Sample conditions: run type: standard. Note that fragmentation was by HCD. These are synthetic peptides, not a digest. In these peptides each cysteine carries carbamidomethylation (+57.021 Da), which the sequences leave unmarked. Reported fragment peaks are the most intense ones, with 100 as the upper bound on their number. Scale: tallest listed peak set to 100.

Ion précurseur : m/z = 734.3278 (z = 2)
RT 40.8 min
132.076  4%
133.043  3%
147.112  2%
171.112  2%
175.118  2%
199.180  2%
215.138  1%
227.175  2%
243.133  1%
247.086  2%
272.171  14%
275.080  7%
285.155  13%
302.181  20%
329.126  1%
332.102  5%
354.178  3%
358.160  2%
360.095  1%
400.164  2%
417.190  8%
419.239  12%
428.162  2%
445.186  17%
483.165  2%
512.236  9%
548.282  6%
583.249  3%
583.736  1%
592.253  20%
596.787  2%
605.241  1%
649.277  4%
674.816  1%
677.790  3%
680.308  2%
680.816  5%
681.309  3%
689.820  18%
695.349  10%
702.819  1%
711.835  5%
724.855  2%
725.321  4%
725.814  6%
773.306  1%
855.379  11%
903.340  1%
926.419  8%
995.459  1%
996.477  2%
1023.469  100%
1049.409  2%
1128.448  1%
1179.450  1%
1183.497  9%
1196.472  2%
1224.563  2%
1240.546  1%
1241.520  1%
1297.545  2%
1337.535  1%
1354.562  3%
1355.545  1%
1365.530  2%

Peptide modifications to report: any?
No modifications to list.

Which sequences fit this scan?
LGNCPACFEFPR
Est. probability: 99%

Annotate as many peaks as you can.
175.118 y1 +R
272.171 y2 +P
419.239 y3 +F
548.282 y4 +E
695.349 y5 +F
855.379 y6 +C
926.419 y7 +A
1023.469 y8 +P
512.236 y8++
1183.497 y9 +C
592.253 y9++
1297.545 y10 +N
649.277 y10++
1354.562 y11 +G
677.790 y11++
171.112 b2 +LG
285.155 b3 +N
445.186 b4 +C
773.306 b7 +PAC
1049.409 b9 +FE
1196.472 b10 +F
583.249 y9-H2O++
583.736 y9-NH3++
1337.535 y11-NH3
428.162 b4-NH3
903.340 b8-NH3
1179.450 b10-NH3
417.190 a4
725.321 p-H2O++
725.814 p-NH3++
247.086 int(NC-CO)
275.080 int(NC)
329.126 int(CPA)
332.102 int(GNC)
605.241 int(PACFE)
133.043 immonium C(cam)

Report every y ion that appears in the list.
y1, y2, y3, y4, y5, y6, y7, y8, y9, y10 and y11.

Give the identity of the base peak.
m/z 1023.469 is due to y8, that is, the last 8 residues (PACFEFPR), charge 1+.